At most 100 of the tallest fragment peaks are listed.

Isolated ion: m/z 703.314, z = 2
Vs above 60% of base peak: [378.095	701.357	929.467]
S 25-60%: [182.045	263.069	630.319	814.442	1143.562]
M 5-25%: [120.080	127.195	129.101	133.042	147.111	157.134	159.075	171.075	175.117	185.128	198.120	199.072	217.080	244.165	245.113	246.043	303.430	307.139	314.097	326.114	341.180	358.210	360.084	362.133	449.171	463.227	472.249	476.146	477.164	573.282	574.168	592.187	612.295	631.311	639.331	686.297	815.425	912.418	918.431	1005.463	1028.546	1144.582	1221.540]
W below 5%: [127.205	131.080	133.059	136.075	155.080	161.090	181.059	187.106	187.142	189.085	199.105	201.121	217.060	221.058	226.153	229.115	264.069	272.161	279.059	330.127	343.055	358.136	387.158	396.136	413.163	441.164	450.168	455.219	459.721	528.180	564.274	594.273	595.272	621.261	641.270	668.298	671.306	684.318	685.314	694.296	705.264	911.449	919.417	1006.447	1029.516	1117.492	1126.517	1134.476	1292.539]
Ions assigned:
* 147.11 = y1+ +K
* 244.17 = y2+ +P
* 358.21 = y3+ +N
* 472.25 = y4+ +N
* 630.32 = y6+ +GT
* 701.36 = y7+ +A
* 814.44 = y8+ +L
* 929.47 = y9+ +D
* 1143.56 = y11+ +DV
* 263.07 = b2+ +DM[Oxidation]
* 378.10 = b3+ +D
* 477.16 = b4+ +V
* 592.19 = b5+ +D
* 129.10 = y1-H2O+
* 226.15 = y2-H2O+
* 341.18 = y3-NH3+
* 455.22 = y4-NH3+
* 911.45 = y9-H2O+
* 199.07 = b2-CH4SO+
* 314.10 = b3-CH4SO+
* 360.08 = b3-H2O+
* 413.16 = b4-CH4SO+
* 449.17 = a4+
* 131.08 = int GT-CO
* 157.13 = int LA-CO
* 159.08 = int GT
* 185.13 = int LA
* 330.13 = int DVD
* 387.16 = int GTNN
Top candidate: DM[Oxidation]DVDLAGTNNPK (confidence 90%)
Molecular formula: C56H92N16O24S
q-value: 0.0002
From protein: Serine/threonine-protein kinase Sgk3 (Sgk3, A0A2B4RZ70)
Order not shown by the fragments: D1-M2, G8-T9

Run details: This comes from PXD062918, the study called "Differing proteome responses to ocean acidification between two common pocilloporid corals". The sample derives from Stylophora pistillata. The sample: material: whole body tissue; treatment: seawater pCO2 ~480 ppm (control); time: 62 days; medium: seawater at 28 C; method: Q Exactive HF, label-free. The digesting enzyme was trypsin. These are HCD spectra.